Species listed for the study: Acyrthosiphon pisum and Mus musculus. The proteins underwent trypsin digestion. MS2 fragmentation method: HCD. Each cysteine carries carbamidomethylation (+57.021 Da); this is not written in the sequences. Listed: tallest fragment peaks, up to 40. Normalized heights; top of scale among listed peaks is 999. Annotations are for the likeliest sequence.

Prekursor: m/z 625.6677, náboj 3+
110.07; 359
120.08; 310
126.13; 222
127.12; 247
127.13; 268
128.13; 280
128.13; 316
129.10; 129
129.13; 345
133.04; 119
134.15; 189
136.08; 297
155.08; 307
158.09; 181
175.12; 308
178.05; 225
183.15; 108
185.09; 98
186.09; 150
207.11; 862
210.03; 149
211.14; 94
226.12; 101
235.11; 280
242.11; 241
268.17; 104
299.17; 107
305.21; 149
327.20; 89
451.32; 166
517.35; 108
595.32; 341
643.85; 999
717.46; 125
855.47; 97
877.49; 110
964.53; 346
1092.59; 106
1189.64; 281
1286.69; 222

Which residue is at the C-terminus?
R = arginine.

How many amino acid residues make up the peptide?
Length: 17 residues.

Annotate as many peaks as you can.
175.12	y1 +R
517.35	y4 +TLK
717.46	y6 +SL
877.49	y7 +C
964.53	y8 +S
1092.59	y9 +Q
1189.64	y10 +P
595.32	y10^2
1286.69	y11 +P
643.85	y11^2
235.11	b2 +SF
158.09	y1-17
207.11	a2
155.08	int. PG
183.15	int. LP-28
185.09	int. SP
211.14	int. LP
226.12	int. PQ
242.11	int. SPG
268.17	int. PGL
120.08	imm. F
133.04	imm. C(cam)

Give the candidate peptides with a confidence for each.
SFSPGLPPQSCSLTLKR
P(correct): 0.99

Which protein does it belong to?
Acyl-coenzyme A diphosphatase FITM2 (Fitm2, P59266, Mus musculus), residues 241 to 257.